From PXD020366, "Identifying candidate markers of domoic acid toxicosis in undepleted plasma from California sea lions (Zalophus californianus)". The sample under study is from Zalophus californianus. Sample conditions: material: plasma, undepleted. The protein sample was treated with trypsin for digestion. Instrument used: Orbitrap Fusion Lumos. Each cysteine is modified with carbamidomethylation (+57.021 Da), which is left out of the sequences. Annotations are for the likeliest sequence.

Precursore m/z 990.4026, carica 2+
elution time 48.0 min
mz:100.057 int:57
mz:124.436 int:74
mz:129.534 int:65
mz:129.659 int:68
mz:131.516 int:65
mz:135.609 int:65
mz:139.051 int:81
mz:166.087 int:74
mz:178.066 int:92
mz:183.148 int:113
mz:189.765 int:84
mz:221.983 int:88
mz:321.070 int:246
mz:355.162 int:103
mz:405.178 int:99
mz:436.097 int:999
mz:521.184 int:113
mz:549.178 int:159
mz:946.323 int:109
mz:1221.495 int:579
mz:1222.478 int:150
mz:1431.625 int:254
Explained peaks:
  436.097 b3
  1221.495 y10
  1431.625 y12
  321.070 b2
  549.178 b4
  521.184 a4
  355.162 internal PEQ
First choice: CCDLPLPEQACCAEEK [probable]
Mods: only the fixed ones | Formula: C78H126N22O30S4 | Calculated mass: 1978.7893 Da | Error: +0.7 ppm | Matched intensity: 66% | Bonds covered: 4 of 15 | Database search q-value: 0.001 | Source protein: Extracellular matrix protein 1 (ECM1, A0A6J2FGA4) | Location: 452-467 | Organism: Zalophus californianus | Neutral mass: 1978.791 Da | Peptide ends: one end was not made by the enzyme